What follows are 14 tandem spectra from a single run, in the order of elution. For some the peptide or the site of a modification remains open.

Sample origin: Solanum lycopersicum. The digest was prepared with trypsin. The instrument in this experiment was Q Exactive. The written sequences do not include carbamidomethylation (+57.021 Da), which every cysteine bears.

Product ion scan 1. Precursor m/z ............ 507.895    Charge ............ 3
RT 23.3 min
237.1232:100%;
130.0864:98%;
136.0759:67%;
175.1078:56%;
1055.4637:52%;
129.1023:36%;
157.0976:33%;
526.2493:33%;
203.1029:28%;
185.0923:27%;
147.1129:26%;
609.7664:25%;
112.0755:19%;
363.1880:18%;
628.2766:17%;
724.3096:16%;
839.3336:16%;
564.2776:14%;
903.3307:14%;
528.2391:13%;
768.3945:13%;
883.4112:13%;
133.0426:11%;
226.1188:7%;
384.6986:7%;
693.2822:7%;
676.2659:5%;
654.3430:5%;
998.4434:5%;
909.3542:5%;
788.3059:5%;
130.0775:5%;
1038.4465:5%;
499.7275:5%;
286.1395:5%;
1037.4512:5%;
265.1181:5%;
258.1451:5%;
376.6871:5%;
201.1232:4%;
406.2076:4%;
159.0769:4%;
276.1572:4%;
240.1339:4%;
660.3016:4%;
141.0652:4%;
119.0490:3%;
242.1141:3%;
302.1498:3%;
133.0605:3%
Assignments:
  147.1129 y1 +K
  276.1572 y2 +E
  363.1880 y3 +S
  526.2493 y4 +Y
  654.3430 y5 +K
  768.3945 y6 +N
  384.6986 y6^2+
  883.4112 y7 +D
  998.4434 y8 +D
  499.7275 y8^2+
  1055.4637 y9 +G
  528.2391 y9^2+
  609.7664 y10^2+ +Y
  660.3016 y11^2+ +T
  203.1029 b2 +TT
  129.1023 y1-H2O
  130.0864 y1-NH3
  258.1451 y2-H2O
  1037.4512 y9-H2O
  1038.4465 y9-NH3
  185.0923 b2-H2O
  286.1395 b3-H2O
  175.1078 a2
  237.1232 int. TY-CO
  265.1181 int. TY
  406.2076 int. NKY
  136.0759 Imm-Y
Top hit: TTTYGDDNKYSEK
Confidence: confident
Modified residues: none

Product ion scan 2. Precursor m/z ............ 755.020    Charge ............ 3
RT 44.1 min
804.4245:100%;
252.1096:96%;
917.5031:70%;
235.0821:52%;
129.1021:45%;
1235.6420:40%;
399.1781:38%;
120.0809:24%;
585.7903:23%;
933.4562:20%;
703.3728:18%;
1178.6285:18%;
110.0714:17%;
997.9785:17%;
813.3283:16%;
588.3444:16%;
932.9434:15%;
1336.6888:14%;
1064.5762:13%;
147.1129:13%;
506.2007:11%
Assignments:
  147.1129 y1 +K
  588.3444 y5
  703.3728 y6 +D
  804.4245 y7 +T
  917.5031 y8 +I
  1064.5762 y9 +F
  1178.6285 y10 +N
  1235.6420 y11 +G
  1336.6888 y12 +T
  932.9434 y18^2+
  252.1096 b2 +NH
  399.1781 b3 +F
  813.3283 b8
  129.1021 y1-H2O
  235.0821 b2-NH3
  506.2007 b10-NH3^2+
  110.0714 Imm-H
  120.0809 Imm-F
Top hit: NHFGGDGQNTGNFITDRPSTK
Confidence: confident
Modified residues: none | Protein: Protein SPIRAL1-like 1 (LOC101265332, A0A3Q7GCB8) | Residues: 72-92

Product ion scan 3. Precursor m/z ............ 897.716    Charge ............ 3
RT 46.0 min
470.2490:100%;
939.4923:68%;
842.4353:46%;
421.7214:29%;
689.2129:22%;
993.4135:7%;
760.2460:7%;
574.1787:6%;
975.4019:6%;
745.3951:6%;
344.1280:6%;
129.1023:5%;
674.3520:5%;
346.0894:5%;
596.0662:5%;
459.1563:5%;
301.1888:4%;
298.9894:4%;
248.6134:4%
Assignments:
  301.1888 y3 +GPK
  674.3520 y8
  745.3951 y9 +A
  842.4353 y10 +P
  421.7214 y10^2+
  939.4923 y11 +P
  470.2490 y11^2+
  993.4135 b11
  129.1023 y1-H2O
  975.4019 b11-H2O
  344.1280 int. PMD
  346.0894 int. DDD
  459.1563 int. PMDD
  689.2129 int. PMDDDD
Top hit: MYQGAGGEAGAPMDDDDAPPAGSTGAGPK
Confidence: tentative

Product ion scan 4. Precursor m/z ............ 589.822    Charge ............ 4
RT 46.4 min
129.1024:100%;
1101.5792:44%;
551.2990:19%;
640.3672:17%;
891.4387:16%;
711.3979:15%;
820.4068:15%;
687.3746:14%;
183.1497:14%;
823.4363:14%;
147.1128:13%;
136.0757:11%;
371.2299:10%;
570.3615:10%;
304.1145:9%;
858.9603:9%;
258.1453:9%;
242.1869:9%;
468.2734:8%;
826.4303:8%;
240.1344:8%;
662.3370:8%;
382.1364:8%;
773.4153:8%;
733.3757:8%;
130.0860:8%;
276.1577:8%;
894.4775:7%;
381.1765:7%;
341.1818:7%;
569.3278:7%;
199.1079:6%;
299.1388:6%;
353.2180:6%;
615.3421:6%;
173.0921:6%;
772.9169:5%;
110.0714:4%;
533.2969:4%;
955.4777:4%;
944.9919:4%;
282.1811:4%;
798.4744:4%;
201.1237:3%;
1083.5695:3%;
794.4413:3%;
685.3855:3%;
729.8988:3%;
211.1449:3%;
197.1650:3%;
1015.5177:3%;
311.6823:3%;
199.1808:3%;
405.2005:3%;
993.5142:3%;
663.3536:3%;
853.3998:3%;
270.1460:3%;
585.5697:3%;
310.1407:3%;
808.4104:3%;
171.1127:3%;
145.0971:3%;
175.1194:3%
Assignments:
  147.1128 y1 +K
  276.1577 y2 +E
  405.2005 y3 +E
  533.2969 y4 +K
  662.3370 y5 +E
  733.3757 y6 +A
  820.4068 y7 +S
  891.4387 y8 +A
  1101.5792 y10 +PI
  551.2990 y10^2+
  615.3421 y11^2+ +K
  772.9169 y14^2+ +SDL
  823.4363 y15^2+ +T
  858.9603 y16^2+ +A
  894.4775 y17^2+ +A
  944.9919 y18^2+ +T
  993.5142 y19^2+ +P
  242.1869 b2 +KI
  371.2299 b3 +E
  468.2734 b4 +P
  569.3278 b5 +T
  640.3672 b6 +A
  711.3979 b7 +A
  129.1024 y1-H2O
  130.0860 y1-NH3
  258.1453 y2-H2O
  1083.5695 y10-H2O
  353.2180 b3-H2O
  311.6823 b6-H2O^2+
  794.4413 b8-H2O
  585.5697 precursor-NH3^4+
  145.0971 int. TA-CO
  171.1127 int. PT-CO
  173.0921 int. TA
  183.1497 int. PI-CO
  199.1079 int. PT
  211.1449 int. PI
  270.1460 int. PTA
  282.1811 int. PIA
  304.1145 int. TSD
  341.1818 int. PTAA
  773.4153 y14^2+ isotope
Top hit: KIEPTAATSDLKPIASAEKEEK
Confidence: confident
Modified residues: none | Protein: Uncharacterized protein (LOC101255849, A0A3Q7IQ98) | Residues: 49-70

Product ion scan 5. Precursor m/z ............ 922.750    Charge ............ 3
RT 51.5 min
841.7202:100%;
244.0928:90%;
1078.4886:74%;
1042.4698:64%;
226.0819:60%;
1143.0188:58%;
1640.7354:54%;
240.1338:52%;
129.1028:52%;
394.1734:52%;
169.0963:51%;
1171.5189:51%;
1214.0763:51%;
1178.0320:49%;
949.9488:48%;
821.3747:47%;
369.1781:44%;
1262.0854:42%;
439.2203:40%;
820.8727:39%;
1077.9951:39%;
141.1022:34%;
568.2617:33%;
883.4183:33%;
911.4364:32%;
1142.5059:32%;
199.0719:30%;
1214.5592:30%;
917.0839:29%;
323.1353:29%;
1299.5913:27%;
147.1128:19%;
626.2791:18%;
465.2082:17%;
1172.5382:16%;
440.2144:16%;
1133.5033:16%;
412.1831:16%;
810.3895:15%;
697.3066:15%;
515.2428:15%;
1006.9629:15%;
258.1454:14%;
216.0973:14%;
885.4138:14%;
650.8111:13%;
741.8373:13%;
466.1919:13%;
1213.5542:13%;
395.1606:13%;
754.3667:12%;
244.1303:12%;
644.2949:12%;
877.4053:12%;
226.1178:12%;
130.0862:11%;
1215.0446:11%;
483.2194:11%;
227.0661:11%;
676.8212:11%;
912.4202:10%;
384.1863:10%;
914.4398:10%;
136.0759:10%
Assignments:
  147.1128 y1 +K
  439.2203 y3 +YE
  568.2617 y4 +E
  697.3066 y5 +E
  810.3895 y6 +L
  911.4364 y7 +T
  1042.4698 y8 +M
  1171.5189 y9 +E
  1640.7354 y13
  820.8727 y13^2+
  1006.9629 y16^2+ +DKE
  1077.9951 y18^2+ +AA
  1142.5059 y19^2+ +E
  1178.0320 y20^2+ +A
  1213.5542 y21^2+ +A
  1262.0854 y22^2+ +P
  841.7202 y22^3+
  244.0928 b2 +EN
  412.1831 b4 +PA
  483.2194 b5 +A
  129.1028 y1-H2O
  130.0862 y1-NH3
  258.1454 y2-H2O
  1133.5033 y19-H2O^2+
  226.0819 b2-H2O
  227.0661 b2-NH3
  323.1353 b3-H2O
  394.1734 b4-H2O
  395.1606 b4-NH3
  465.2082 b5-H2O
  466.1919 b5-NH3
  216.0973 a2
  384.1863 a4
  141.1022 int. PA-CO
  169.0963 int. PA
  240.1338 int. PAA
  244.1303 int. DK
  369.1781 int. PAAE
  440.2144 int. PAAEA
  136.0759 Imm-Y
  821.3747 y13^2+ isotope
  1078.4886 y18^2+ isotope
Top hit: ENPAAEAADKEPEDKEMTLEEYEK
Confidence: confident
Modified residues: none | Protein: Hyaluronan/mRNA-binding protein domain-containing protein (LOC101255921, A0A3Q7EJL3) | Residues: 217-240

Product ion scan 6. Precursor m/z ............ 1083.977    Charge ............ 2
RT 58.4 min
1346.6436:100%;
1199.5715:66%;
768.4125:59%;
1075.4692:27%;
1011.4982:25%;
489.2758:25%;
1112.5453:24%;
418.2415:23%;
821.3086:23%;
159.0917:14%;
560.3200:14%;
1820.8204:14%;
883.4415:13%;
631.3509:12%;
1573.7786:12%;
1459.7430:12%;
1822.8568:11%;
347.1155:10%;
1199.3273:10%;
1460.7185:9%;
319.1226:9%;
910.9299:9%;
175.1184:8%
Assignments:
  175.1184 y1 +R
  418.2415 y4 +ATA
  489.2758 y5 +A
  560.3200 y6 +A
  631.3509 y7 +A
  768.4125 y8 +H
  883.4415 y9 +D
  1011.4982 y10 +Q
  1112.5453 y11 +T
  1199.5715 y12 +S
  1346.6436 y13 +F
  1459.7430 y14 +I
  1573.7786 y15 +N
  1820.8204 y17 +SC
  910.9299 y17^2+
  347.1155 b2 +WC
  821.3086 b6
  319.1226 a2
  1075.4692 precursor-NH3^2+
  159.0917 Imm-W
Top hit: WCSCNIFSTQDHAAAATAR
Confidence: confident
Modified residues: only the fixed ones | Protein: Adenosylhomocysteinase (LOC101259420, A0A3Q7JD93) | Residues: 83-101

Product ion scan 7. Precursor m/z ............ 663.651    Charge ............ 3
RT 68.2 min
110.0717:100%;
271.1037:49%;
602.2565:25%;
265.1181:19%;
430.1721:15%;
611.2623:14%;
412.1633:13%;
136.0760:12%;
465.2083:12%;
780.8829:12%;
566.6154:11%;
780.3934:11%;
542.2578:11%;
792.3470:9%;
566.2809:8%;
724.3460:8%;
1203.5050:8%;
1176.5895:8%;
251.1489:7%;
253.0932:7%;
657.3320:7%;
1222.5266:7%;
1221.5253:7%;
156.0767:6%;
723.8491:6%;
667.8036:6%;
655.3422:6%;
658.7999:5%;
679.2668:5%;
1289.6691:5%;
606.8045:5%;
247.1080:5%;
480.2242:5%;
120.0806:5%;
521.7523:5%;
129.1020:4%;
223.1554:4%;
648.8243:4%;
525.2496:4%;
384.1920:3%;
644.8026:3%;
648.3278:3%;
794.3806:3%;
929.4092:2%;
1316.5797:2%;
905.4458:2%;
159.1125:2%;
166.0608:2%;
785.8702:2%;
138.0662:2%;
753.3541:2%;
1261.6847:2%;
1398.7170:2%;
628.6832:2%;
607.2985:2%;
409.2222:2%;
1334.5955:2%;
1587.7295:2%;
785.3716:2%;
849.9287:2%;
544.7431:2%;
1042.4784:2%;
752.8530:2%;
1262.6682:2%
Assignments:
  271.1037 y2 +HD
  384.1920 y3 +L
  542.2578 y5 +GT
  655.3422 y6 +L
  723.8491 y12^2+
  780.3934 y13^2+ +L
  566.2809 y14^3+ +H
  430.1721 b3 +EYH
  1221.5253 b9
  611.2623 b9^2+
  1334.5955 b10 +I
  667.8036 b10^2+
  724.3460 b11^2+ +L
  752.8530 b12^2+ +G
  253.0932 y2-H2O
  412.1633 b3-H2O
  525.2496 b4-H2O
  480.2242 b7-H2O^2+
  544.7431 b8-H2O^2+
  1203.5050 b9-H2O
  602.2565 b9-H2O^2+
  1316.5797 b10-H2O
  658.7999 b10-H2O^2+
  1587.7295 b13-H2O
  794.3806 b13-H2O^2+
  265.1181 a2
  223.1554 int. HL-CO
  251.1489 int. HL
  409.2222 int. GTLH
  110.0717 Imm-H
  136.0760 Imm-Y
  566.6154 y14^3+ isotope
  753.3541 b12^2+ isotope
  1222.5266 b9 isotope
Top hit: EYHLYRDEDILGTLHD
Confidence: confident
Modified residues: none | Protein: Protein groES (LOC101260655, A0A3Q7H4H4) | Residues: 82-97

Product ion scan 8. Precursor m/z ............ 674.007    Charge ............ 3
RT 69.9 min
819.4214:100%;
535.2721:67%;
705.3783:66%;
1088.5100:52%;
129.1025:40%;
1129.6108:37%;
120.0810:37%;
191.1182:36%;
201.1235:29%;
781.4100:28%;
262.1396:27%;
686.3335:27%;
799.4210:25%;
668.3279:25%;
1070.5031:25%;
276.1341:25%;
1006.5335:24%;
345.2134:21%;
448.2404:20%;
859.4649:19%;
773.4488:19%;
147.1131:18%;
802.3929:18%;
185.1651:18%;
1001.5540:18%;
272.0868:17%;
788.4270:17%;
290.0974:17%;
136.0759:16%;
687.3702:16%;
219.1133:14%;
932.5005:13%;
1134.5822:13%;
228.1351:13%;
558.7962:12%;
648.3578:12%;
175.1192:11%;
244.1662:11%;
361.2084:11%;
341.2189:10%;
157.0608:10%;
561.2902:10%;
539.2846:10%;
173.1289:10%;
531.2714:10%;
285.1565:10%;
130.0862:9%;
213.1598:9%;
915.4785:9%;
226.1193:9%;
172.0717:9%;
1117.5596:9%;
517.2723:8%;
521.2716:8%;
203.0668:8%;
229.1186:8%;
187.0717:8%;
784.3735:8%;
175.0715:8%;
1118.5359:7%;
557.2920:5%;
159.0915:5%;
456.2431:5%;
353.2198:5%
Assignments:
  147.1131 y1 +K
  262.1396 y2 +D
  361.2084 y3 +V
  448.2404 y4 +S
  535.2721 y5 +S
  648.3578 y6 +I
  705.3783 y7 +G
  819.4214 y8 +N
  932.5005 y9 +I
  187.0717 b2 +EG
  557.2920 b5 +LKE
  686.3335 b6 +E
  799.4210 b7 +I
  1088.5100 b10 +SSD
  129.1025 y1-H2O
  130.0862 y1-NH3
  687.3702 y7-H2O
  802.3929 y8-NH3
  915.4785 y9-NH3
  539.2846 b5-H2O
  781.4100 b7-H2O
  1070.5031 b10-H2O
  668.3279 precursor-NH3^3+
  157.0608 int. SS-H2O
  172.0717 int. NG
  173.1289 int. IS-CO
  175.0715 int. SS
  201.1235 int. IS
  203.0668 int. SD
  228.1351 int. IN
  229.1186 int. DI
  272.0868 int. SSD-H2O
  285.1565 int. ING
  290.0974 int. SSD
Top hit: EGLKEEISSDINGISSVDK
Confidence: confident
Modified residues: none | Protein: 6-phosphogluconate dehydrogenase, decarboxylating (LOC101263001, A0A3Q7JBP6) | Residues: 317-335

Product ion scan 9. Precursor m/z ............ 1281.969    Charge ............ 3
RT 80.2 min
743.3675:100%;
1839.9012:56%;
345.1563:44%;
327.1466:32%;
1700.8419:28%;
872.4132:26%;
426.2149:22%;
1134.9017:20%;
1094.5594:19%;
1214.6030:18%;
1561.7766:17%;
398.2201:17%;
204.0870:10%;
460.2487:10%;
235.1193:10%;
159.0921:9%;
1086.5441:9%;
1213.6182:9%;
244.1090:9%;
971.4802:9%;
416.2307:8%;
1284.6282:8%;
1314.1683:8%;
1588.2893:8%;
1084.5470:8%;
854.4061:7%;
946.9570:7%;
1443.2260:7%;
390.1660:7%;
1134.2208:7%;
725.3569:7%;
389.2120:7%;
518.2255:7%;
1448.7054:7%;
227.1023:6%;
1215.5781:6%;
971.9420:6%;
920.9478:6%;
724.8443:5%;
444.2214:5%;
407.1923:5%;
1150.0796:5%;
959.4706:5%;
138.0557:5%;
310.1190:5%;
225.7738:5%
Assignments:
  389.2120 y4
  460.2487 y5 +A
  743.3675 y8 +PGE
  872.4132 y9 +E
  971.4802 y10 +V
  1084.5470 y11 +I
  1213.6182 y12 +E
  1284.6282 y13 +A
  1839.9012 y18
  1314.1683 y25^2+
  1700.8419 y31^2+
  244.1090 b2 +WG
  345.1563 b3 +T
  444.2214 b4 +V
  725.3569 y8-H2O
  854.4061 y9-H2O
  327.1466 b3-H2O
  426.2149 b4-H2O
  416.2307 a4
  227.1023 int. PE
  235.1193 int. PH
  390.1660 int. PEY
  518.2255 int. PEYQ
  159.0921 Imm-W
Top hit: WGTVPEYQQQAIQQPHIPETVEAEIVEPGEAGGQK
Confidence: fairly confident
Modified residues: none | Protein: Histidine kinase/HSP90-like ATPase domain-containing protein (LOC101254814, A0A3Q7HA43) | Residues: 760-794

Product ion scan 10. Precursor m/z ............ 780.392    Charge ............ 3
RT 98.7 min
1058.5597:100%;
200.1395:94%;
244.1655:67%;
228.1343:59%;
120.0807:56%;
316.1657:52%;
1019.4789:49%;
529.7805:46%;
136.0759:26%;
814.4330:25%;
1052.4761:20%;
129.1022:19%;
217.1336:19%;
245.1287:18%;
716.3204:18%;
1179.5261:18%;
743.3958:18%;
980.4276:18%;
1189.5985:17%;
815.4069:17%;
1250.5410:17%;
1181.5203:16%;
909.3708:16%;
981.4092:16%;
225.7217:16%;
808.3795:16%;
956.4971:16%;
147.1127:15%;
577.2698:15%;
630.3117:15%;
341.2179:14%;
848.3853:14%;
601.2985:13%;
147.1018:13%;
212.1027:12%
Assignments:
  147.1127 y1 +K
  244.1655 y2 +P
  630.3117 y6
  743.3958 y7 +L
  814.4330 y8 +A
  1058.5597 y10 +PF
  529.7805 y10^2+
  1189.5985 y11 +M
  808.3795 b8
  129.1022 y1-H2O
  848.3853 b9-NH3
  1019.4789 b11-H2O
  200.1395 int. NL-CO
  217.1336 int. PF-CO
  228.1343 int. NL
  245.1287 int. PF
  316.1657 int. PFA
  601.2985 int. PFALGD
  120.0807 Imm-F
  136.0759 Imm-Y
Top hit: YGSSNLSVGATLMPFALGDDVPK
Confidence: fairly confident
Modified residues: none | Protein: Uncharacterized protein (A0A3Q7F104) | Residues: 194-216

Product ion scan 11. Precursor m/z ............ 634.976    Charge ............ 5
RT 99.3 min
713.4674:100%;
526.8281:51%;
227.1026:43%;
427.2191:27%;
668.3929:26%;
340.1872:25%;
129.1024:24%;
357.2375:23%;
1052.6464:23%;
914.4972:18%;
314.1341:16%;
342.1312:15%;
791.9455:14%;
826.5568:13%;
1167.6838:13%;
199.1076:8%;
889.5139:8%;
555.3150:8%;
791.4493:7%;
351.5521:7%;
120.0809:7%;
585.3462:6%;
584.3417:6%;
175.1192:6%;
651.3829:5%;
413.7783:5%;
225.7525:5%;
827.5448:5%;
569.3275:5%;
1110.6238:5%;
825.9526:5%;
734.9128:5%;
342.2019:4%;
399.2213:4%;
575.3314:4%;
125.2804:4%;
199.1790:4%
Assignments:
  175.1192 y1 +R
  713.4674 y6
  357.2375 y6^2+
  826.5568 y7 +I
  413.7783 y7^2+
  1052.6464 y9 +PE
  526.8281 y9^2+
  351.5521 y9^3+
  1167.6838 y10 +D
  584.3417 y10^2+
  555.3150 b5
  668.3929 b6 +I
  734.9128 b13^2+
  791.4493 b14^2+ +L
  889.5139 b16^2+ +PV
  575.3314 y10-H2O^2+
  199.1076 int. PT
  227.1026 int. PE
  314.1341 int. PSE
  340.1872 int. EIP
  342.1312 int. DPE
  342.2019 int. ILD
  427.2191 int. LPSE
  120.0809 Imm-F
  791.9455 b14^2+ isotope
Top hit: KLPSEIPTFTKPELPVILDPEIPSILKR
Confidence: fairly confident
Modified residues: none | Protein: Uncharacterized protein (LOC104648108, A0A3Q7GWA8) | Residues: 892-919

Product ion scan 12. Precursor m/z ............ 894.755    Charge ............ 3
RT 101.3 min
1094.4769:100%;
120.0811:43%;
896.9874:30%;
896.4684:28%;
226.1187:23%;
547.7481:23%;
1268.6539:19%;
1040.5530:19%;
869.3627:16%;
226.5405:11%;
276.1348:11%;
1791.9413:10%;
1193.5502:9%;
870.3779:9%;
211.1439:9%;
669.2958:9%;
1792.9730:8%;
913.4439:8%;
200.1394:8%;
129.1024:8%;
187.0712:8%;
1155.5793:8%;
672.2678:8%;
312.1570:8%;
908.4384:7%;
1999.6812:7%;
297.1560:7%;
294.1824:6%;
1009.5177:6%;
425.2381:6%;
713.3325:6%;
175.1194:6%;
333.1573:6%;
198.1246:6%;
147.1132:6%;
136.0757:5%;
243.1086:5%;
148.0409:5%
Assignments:
  147.1132 y1 +K
  294.1824 y2 +F
  669.2958 y5 +MDE
  869.3627 y7 +AE
  1094.4769 y9 +PQ
  547.7481 y9^2+
  1193.5502 y10 +V
  243.1086 b2 +NQ
  713.3325 b7
  913.4439 b9 +SL
  129.1024 y1-H2O
  198.1246 int. PQ-CO
  226.1187 int. PQ
  276.1348 int. FQ
  297.1560 int. PQA
  333.1573 int. GFQ
  672.2678 int. PQAEMD
  120.0811 Imm-F
Top hit: NQGDINASLLMGFQVPQAEMDEFK
Confidence: fairly confident
Modified residues: none

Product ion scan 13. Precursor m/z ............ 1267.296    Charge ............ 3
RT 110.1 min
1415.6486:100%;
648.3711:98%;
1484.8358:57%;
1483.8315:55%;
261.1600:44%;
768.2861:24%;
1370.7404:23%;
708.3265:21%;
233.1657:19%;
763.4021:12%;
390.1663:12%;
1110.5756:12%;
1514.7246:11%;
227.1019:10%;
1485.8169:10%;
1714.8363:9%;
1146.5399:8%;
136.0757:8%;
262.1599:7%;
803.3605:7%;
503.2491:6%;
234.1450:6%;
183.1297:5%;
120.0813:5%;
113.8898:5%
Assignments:
  234.1450 y2 +SK
  648.3711 y6
  763.4021 y7 +D
  1146.5399 y10 +YGY
  1415.6486 y13 +PGD
  708.3265 y13^2+
  1514.7246 y14 +V
  261.1600 b2 +IF
  1370.7404 b12
  1483.8315 b13 +I
  233.1657 a2
  227.1019 int. PE
  390.1663 int. PEY
  503.2491 int. IPEY
  120.0813 Imm-F
  136.0757 Imm-Y
  1484.8358 b13 isotope
Top hit: IFLPEGLLDRSEIPEYLNGEVPGDYGYDPFGLSK
Confidence: fairly confident
Modified residues: none | Protein: Protein kinase domain-containing protein (A0A3Q7GV49) | Residues: 75-108

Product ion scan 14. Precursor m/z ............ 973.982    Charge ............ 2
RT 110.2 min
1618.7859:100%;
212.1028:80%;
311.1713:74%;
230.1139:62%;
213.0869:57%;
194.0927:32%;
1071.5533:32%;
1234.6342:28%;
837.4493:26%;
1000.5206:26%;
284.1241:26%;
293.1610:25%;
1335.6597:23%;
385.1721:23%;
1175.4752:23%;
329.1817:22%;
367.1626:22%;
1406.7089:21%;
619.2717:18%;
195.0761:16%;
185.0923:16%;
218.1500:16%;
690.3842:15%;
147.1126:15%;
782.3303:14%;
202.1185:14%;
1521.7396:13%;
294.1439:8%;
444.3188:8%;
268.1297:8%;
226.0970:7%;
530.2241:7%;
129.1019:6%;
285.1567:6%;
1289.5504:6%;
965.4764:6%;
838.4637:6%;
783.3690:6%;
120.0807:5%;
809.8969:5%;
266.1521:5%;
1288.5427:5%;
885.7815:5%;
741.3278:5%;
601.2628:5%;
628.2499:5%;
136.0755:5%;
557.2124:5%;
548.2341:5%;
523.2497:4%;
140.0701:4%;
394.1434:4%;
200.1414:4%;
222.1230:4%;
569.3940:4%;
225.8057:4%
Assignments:
  147.1126 y1 +K
  218.1500 y2 +A
  444.3188 y4 +LL
  690.3842 y6 +MD
  837.4493 y7 +F
  1000.5206 y8 +Y
  1071.5533 y9 +A
  1234.6342 y10 +Y
  1335.6597 y11 +T
  1406.7089 y12 +A
  1521.7396 y13 +D
  1618.7859 y14 +P
  809.8969 y14^2+
  230.1139 b2 +QT
  329.1817 b3 +V
  129.1019 y1-H2O
  200.1414 y2-H2O
  212.1028 b2-H2O
  213.0869 b2-NH3
  311.1713 b3-H2O
  523.2497 b5-H2O
  202.1185 a2
  965.4764 precursor-NH3^2+
  284.1241 int. PDA
  385.1721 int. PDAT
  394.1434 int. FMD
  548.2341 int. PDATY
  619.2717 int. PDATYA
  120.0807 Imm-F
  136.0755 Imm-Y
Top hit: QTVPDATYAYFMDLLAK
Confidence: confident
Modified residues: none | Protein: PCI domain-containing protein (A0A3Q7HUN1) | Residues: 165-181